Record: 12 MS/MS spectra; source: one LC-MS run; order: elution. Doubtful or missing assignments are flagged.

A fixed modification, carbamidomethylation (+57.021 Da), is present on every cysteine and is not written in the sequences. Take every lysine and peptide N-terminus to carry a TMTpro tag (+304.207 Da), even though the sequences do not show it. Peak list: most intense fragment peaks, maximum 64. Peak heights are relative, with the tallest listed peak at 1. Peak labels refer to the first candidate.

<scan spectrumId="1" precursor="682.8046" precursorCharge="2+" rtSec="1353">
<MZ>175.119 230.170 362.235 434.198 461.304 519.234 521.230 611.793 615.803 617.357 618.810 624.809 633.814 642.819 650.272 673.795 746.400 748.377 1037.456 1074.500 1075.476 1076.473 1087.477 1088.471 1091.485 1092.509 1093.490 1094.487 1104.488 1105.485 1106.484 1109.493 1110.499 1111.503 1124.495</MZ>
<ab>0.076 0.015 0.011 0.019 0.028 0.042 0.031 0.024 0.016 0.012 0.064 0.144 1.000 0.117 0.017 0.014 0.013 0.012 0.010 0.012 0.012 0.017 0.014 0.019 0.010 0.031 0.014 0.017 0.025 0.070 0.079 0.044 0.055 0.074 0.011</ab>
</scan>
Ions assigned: 175.119: y1; 362.235: b1; 434.198: y4; 461.304: b2; 521.230: y5; 617.357: b4-H3PO4; 633.814: prec-H3PO4^2; 650.272: y6; 673.795: prec-H2O^2; 746.400: b5-H3PO4; 1092.509: b9-H3PO4
Likeliest peptide: GVS[Phospho]SESSGDR
Certainty: weak, 50%
Runners-up: GVSS[Phospho]ESSGDR (weak, 50%)

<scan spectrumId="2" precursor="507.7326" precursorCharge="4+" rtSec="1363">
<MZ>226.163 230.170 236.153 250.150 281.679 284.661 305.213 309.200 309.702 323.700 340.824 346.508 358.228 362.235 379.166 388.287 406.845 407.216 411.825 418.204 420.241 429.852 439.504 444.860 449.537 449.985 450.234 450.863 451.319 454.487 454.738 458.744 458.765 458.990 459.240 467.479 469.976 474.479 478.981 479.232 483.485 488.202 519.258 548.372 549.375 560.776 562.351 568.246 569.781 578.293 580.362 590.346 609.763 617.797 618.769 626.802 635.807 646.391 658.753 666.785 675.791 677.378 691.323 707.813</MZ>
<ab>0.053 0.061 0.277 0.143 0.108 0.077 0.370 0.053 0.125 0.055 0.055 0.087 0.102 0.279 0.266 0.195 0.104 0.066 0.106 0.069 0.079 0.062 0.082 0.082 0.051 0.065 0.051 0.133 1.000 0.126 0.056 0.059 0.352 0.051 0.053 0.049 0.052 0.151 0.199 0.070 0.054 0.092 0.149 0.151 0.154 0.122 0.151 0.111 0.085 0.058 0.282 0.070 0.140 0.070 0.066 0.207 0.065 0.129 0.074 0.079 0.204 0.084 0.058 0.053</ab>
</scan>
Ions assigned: 226.163: y1^2; 250.150: b2^2; 281.679: y2-H2O^2; 284.661: b3-H3PO4^2; 305.213: cleaved tag; 362.235: b1; 411.825: b7^3; 451.319: y1; 562.351: y2-H2O; 568.246: b7-H3PO4^2; 580.362: y2; 618.769: b8-H3PO4^2; 658.753: b8-H2O^2; 675.791: b9-H3PO4^2; 677.378: y3-NH3
Likeliest peptide: GHS[Phospho]ERS[Phospho]DTNEK
Certainty: strong, 95%

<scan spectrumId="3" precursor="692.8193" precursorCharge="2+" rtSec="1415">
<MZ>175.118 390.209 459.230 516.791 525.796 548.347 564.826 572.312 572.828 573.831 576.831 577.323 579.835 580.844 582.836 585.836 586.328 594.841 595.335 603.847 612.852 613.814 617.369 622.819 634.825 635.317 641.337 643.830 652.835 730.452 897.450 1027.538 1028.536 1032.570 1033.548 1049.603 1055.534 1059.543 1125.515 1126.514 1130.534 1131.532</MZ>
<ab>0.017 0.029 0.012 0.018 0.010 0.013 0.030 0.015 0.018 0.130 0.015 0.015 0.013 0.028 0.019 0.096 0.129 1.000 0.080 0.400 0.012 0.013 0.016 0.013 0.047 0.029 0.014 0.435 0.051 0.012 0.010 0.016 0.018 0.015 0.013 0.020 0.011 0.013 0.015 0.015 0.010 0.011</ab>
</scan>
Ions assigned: 175.118: y1; 390.209: y4; 459.230: y5-H3PO4; 548.347: b2; 572.312: y6-H3PO4; 617.369: b3-H3PO4; 643.830: prec-H3PO4^2; 730.452: b4-H3PO4; 897.450: b5-H3PO4; 1055.534: b7-H3PO4
Likeliest peptide: SRS[Phospho]LS[Phospho]GTGR
Certainty: moderate, 80%
Runners-up: S[Phospho]RSLS[Phospho]GTGR (very weak, 15%)

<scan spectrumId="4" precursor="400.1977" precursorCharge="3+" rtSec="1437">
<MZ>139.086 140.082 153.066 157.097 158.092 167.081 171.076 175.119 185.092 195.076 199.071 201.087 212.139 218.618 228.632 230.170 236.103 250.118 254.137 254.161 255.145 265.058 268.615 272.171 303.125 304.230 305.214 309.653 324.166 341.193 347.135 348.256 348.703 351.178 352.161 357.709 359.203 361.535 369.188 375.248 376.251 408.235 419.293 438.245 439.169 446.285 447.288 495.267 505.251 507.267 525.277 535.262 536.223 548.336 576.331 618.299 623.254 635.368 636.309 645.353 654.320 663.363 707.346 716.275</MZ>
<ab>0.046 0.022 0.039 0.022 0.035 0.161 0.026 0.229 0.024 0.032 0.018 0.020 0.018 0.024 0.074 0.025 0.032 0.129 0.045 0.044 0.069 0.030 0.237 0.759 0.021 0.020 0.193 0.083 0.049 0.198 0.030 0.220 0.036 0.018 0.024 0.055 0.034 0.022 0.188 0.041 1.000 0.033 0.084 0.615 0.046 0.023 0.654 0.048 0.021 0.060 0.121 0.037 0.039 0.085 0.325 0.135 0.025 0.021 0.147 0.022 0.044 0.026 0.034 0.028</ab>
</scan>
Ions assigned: 157.097: internal-SP-CO; 158.092: y1-NH3; 167.081: internal-SP-H2O; 175.119: y1; 185.092: internal-SP; 201.087: internal-AE; 254.161: y2-H2O; 255.145: y2-NH3; 265.058: internal-PS[Phospho]; 268.615: y4^2; 272.171: y2; 303.125: y5-H2O^2; 305.214: cleaved tag; 341.193: y3-H3PO4; 348.256: a1; 376.251: b1; 419.293: a2; 438.245: y4-H3PO4; 439.169: y3; 447.288: b2; 525.277: y5-H3PO4; 536.223: y4; 548.336: a3; 576.331: b3; 623.254: y5; 635.368: a4; 645.353: b4-H2O; 654.320: y6-H3PO4; 663.363: b4
Likeliest peptide: AAESPS[Phospho]PR
Certainty: very strong, 99%

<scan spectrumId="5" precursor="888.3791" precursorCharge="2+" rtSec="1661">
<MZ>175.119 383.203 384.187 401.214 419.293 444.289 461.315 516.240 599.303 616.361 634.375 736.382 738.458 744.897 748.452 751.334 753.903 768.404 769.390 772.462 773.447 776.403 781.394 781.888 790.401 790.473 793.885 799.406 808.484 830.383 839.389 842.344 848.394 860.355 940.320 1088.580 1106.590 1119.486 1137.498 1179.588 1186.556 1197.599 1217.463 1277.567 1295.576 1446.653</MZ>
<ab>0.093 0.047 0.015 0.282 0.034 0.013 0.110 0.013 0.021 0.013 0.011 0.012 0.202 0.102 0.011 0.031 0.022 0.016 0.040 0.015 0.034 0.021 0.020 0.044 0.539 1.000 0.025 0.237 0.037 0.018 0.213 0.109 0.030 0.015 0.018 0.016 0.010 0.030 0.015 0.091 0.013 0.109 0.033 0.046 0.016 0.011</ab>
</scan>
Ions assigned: 175.119: y1; 383.203: y3-H2O; 384.187: y3-NH3; 401.214: y3; 461.315: b1; 516.240: y4; 738.458: b4-H3PO4; 839.389: prec-H3PO4^2; 842.344: y7-H3PO4; 940.320: y7; 1217.463: y10-H3PO4; 1277.567: b8-H3PO4
Likeliest peptide: RPPT[Phospho]PCS[Phospho]DPER
Certainty: very strong, 99%

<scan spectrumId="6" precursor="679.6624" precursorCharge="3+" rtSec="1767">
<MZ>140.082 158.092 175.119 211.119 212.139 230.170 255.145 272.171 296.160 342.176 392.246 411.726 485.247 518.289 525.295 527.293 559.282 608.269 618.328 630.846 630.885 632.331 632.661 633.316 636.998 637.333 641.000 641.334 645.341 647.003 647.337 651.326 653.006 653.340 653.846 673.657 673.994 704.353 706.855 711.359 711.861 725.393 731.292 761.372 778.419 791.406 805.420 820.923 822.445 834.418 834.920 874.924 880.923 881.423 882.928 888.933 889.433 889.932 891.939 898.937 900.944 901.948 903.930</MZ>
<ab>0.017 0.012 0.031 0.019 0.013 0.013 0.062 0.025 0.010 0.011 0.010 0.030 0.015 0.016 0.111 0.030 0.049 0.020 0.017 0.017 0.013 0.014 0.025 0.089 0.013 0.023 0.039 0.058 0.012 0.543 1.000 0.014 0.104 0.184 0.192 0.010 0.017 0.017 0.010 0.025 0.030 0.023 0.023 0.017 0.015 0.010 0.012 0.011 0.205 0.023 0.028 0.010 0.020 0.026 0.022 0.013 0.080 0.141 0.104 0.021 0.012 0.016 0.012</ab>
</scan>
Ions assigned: 158.092: y1-NH3; 175.119: y1; 255.145: y2-NH3; 272.171: y2; 296.160: internal-PPT; 342.176: y3-NH3; 392.246: b1; 411.726: y8^2; 518.289: b3-H3PO4; 525.295: y10^2; 527.293: y5; 559.282: b9-H3PO4^2; 608.269: b9^2; 618.328: y12^2; 633.316: b4-H3PO4; 647.003: prec-H3PO4^3; 647.337: prec-H3PO4^3 isotope; 653.846: y13^2; 673.657: prec-H2O^3; 673.994: prec-H2O^3 isotope; 704.353: b5-H3PO4; 706.855: b12-H3PO4^2; 711.359: y14^2; 711.861: y14^2 isotope; 725.393: y7; 731.292: b4; 761.372: b6-H3PO4; 805.420: y8-NH3; 822.445: y8; 834.418: b15-H3PO4^2; 834.920: b15-H3PO4^2 isotope
Likeliest peptide: SGS[Phospho]DAGEARPPTPASPR
Certainty: strong, 95%
Runners-up: S[Phospho]GSDAGEARPPTPASPR (very weak, 5%)

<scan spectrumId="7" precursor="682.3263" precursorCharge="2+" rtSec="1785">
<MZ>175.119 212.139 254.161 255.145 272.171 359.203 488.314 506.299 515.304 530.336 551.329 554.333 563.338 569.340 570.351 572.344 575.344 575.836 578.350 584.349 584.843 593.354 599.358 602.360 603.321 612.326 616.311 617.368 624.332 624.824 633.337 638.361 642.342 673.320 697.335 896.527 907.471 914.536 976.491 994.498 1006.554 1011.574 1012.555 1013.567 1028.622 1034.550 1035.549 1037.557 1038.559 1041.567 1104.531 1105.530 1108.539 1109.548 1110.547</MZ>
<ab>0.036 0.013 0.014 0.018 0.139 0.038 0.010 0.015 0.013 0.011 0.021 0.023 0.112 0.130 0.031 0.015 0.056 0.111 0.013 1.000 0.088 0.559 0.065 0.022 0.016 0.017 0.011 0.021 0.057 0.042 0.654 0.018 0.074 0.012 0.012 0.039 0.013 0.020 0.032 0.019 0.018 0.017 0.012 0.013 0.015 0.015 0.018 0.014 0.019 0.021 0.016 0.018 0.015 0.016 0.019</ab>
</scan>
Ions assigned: 175.119: y1; 254.161: y2-H2O; 255.145: y2-NH3; 272.171: y2; 359.203: y3; 530.336: b2-H3PO4; 551.329: y5-H2O; 569.340: y5; 633.337: prec-H3PO4^2; 638.361: y6-H3PO4; 673.320: prec-H2O^2; 697.335: b3-H3PO4; 907.471: b5-H3PO4; 994.498: b6-H3PO4
Likeliest peptide: S[Phospho]RS[Phospho]PLSPR
Certainty: very strong, 98%

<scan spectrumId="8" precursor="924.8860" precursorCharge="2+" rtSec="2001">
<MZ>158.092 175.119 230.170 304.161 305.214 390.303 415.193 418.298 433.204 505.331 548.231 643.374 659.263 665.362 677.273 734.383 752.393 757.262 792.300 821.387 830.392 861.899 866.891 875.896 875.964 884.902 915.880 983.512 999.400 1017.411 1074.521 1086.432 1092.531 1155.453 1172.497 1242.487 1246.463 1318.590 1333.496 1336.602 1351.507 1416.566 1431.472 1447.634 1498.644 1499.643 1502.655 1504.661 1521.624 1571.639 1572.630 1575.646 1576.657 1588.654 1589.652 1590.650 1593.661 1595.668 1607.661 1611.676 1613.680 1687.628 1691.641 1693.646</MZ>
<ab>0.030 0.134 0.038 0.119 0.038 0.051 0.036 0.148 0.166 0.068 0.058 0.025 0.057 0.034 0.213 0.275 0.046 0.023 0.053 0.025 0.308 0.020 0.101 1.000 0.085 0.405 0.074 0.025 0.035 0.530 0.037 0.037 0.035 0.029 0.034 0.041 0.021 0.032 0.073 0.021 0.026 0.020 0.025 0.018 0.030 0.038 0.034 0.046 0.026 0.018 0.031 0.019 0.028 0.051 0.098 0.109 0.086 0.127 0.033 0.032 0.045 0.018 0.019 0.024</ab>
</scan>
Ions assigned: 158.092: y1-NH3; 175.119: y1; 304.161: y2; 305.214: cleaved tag; 390.303: a1; 415.193: y3-H2O; 418.298: b1; 433.204: y3; 505.331: b2; 548.231: y4; 659.263: y5-H2O; 665.362: b3; 677.273: y5; 734.383: b4-H3PO4; 792.300: y6; 875.896: prec-H3PO4^2; 915.880: prec-H2O^2; 999.400: y8-H2O; 1017.411: y8; 1074.521: b7-H3PO4; 1086.432: y9-H3PO4; 1172.497: b7; 1246.463: y10-H3PO4; 1318.590: b9-H3PO4; 1333.496: y11-H3PO4; 1416.566: b9; 1431.472: y11; 1447.634: b10-H3PO4
Likeliest peptide: LSCS[Phospho]PQDEDEER
Certainty: very strong, 99%

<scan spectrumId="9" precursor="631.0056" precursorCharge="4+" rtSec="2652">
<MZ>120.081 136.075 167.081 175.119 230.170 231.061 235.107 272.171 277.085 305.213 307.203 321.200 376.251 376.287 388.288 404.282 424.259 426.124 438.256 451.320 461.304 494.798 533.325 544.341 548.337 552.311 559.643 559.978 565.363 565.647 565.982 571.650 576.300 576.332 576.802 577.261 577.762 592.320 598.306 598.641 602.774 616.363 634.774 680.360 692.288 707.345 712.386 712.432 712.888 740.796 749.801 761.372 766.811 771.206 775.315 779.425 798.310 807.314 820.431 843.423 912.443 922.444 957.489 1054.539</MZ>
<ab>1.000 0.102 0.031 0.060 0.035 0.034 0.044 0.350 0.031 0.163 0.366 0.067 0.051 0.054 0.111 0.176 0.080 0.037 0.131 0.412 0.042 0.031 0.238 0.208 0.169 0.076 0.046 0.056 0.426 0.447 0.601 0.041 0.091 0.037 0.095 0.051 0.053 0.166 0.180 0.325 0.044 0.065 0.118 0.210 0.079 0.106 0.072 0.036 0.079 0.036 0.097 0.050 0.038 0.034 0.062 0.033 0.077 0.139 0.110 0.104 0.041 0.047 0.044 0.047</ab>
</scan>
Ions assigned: 120.081: imm. F; 136.075: imm. Y; 305.213: cleaved tag; 376.287: a1; 404.282: b1; 451.320: y1; 533.325: b2; 548.337: y2-NH3; 565.363: y2; 577.762: y7-H2O^2; 616.363: b3-CH4SO; 680.360: b3; 712.432: y3; 779.425: b4-CH4SO; 843.423: b4; 912.443: b5-H3PO4
Likeliest peptide: VEM[Oxidation]YS[Phospho]GS[Phospho]DDDDDFNK
Certainty: very strong, 98%

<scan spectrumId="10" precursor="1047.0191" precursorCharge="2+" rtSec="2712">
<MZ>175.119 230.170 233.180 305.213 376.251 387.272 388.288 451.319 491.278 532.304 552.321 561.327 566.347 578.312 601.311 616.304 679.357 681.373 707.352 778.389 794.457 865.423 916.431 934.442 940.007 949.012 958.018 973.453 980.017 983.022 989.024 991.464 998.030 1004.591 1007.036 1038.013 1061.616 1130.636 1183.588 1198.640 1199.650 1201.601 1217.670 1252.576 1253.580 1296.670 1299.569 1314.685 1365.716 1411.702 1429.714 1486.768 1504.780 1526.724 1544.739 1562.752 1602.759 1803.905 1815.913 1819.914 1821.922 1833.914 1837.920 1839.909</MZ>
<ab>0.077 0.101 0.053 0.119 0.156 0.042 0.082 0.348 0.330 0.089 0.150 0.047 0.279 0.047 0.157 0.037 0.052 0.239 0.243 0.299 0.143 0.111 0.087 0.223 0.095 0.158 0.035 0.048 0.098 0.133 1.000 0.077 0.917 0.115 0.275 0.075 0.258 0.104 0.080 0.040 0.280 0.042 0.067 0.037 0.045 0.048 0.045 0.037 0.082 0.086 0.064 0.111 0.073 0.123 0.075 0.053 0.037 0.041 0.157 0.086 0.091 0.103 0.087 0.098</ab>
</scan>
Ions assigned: 305.213: cleaved tag; 376.251: b1; 451.319: y1; 491.278: b2; 566.347: y2; 578.312: b3; 679.357: a4; 681.373: y3; 707.352: b4; 778.389: b5; 794.457: y4; 865.423: b6; 934.442: b7-H3PO4; 991.464: b8-H3PO4; 998.030: prec-H3PO4^2; 1004.591: y6; 1038.013: prec-H2O^2; 1061.616: y7; 1130.636: y8-H3PO4; 1201.601: b10-H3PO4; 1217.670: y9-H3PO4; 1299.569: b10; 1314.685: b11-H3PO4; 1429.714: b12-H3PO4; 1504.780: y12-H3PO4; 1544.739: b13-H3PO4; 1602.759: y12
Likeliest peptide: ADSEASS[Phospho]GPLLDDK
Certainty: very strong, 99%

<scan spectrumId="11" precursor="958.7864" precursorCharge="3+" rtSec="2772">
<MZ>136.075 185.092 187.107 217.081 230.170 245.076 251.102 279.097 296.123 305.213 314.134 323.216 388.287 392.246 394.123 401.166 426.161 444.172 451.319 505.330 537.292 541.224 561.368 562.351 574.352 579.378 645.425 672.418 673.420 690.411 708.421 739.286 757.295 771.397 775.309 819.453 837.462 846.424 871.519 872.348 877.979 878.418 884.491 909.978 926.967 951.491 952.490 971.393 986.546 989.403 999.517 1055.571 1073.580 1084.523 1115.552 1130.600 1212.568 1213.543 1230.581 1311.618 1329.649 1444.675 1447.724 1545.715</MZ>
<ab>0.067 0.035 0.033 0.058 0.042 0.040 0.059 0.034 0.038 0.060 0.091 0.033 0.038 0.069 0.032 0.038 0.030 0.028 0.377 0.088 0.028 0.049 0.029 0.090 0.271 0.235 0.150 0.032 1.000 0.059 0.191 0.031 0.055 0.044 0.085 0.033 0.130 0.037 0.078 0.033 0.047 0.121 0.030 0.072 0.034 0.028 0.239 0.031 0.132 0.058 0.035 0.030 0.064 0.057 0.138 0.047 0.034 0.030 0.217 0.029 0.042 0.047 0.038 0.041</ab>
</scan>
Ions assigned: 136.075: imm. Y; 217.081: internal-TD; 245.076: internal-DE; 251.102: internal-DY-CO; 279.097: internal-DY; 296.123: internal-PTD-H2O; 305.213: cleaved tag; 314.134: internal-PTD; 392.246: b1; 394.123: internal-DYD; 401.166: internal-PTDS; 451.319: y1; 505.330: b2; 561.368: y2-H2O; 562.351: y2-NH3; 574.352: b3-H3PO4; 579.378: y2; 673.420: b4-H3PO4; 690.411: y3-H2O; 708.421: y3; 771.397: b4; 819.453: y4-H2O; 837.462: y4; 871.519: b6-H3PO4; 951.491: b6-H2O; 952.490: y5; 986.546: b7-H3PO4; 1073.580: b8-H3PO4; 1084.523: b7; 1115.552: y6; 1130.600: b9-H3PO4; 1212.568: y7-H2O; 1213.543: y7-NH3; 1230.581: y7; 1311.618: b10-H2O; 1444.675: y9; 1447.724: b12-H3PO4
Likeliest peptide: SLS[Phospho]VPTDSGTTDVDYDEEQK
Certainty: very strong, 99%

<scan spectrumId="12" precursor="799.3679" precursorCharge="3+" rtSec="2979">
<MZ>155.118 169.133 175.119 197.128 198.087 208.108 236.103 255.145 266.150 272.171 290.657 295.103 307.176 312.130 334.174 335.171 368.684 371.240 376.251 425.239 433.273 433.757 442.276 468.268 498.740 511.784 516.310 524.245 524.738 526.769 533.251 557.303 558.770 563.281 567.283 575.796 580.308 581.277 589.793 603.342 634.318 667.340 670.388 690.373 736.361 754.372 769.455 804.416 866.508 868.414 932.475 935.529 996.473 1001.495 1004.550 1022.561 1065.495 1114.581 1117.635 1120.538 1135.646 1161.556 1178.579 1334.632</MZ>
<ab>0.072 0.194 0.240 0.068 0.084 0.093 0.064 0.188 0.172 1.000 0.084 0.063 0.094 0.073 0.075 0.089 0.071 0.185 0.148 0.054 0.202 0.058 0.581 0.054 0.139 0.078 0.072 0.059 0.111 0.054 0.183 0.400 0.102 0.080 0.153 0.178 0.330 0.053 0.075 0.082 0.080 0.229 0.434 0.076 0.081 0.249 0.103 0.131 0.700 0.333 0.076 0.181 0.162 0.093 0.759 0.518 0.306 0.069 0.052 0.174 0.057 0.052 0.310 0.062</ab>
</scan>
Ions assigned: 169.133: internal-PV-CO; 175.119: y1; 197.128: internal-PV; 255.145: y2-NH3; 272.171: y2; 371.240: y3; 376.251: b1; 425.239: internal-PVLD; 433.273: b2; 433.757: y8^2; 442.276: y4; 468.268: y9-H3PO4^2; 511.784: y10-H3PO4^2; 516.310: b3-CH4SO; 557.303: y5; 580.308: b3; 603.342: b4-CH4SO; 667.340: b4; 670.388: y6; 690.373: b5-CH4SO; 736.361: b5-H2O; 754.372: b5; 769.455: y7; 804.416: b6-CH4SO; 866.508: y8; 868.414: b6; 932.475: b7-CH4SO; 935.529: y9-H3PO4; 996.473: b7; 1022.561: y10-H3PO4; 1065.495: b8-H3PO4; 1120.538: y10; 1135.646: y11-H3PO4; 1178.579: b9-H3PO4
Likeliest peptide: AGM[Oxidation]SSNQS[Phospho]ISS[Phospho]PVLDAVPR
Certainty: very strong, 99%

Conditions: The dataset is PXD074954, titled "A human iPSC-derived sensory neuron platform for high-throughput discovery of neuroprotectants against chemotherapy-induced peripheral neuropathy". Source organism: Homo sapiens. Recorded for this sample: run type: fraction series; extract: Fe-NTA phosphopeptide enrichment; fraction: 7. Protease used: trypsin. The fragmentation method was HCD, and the measurements were made on Orbitrap Ascend.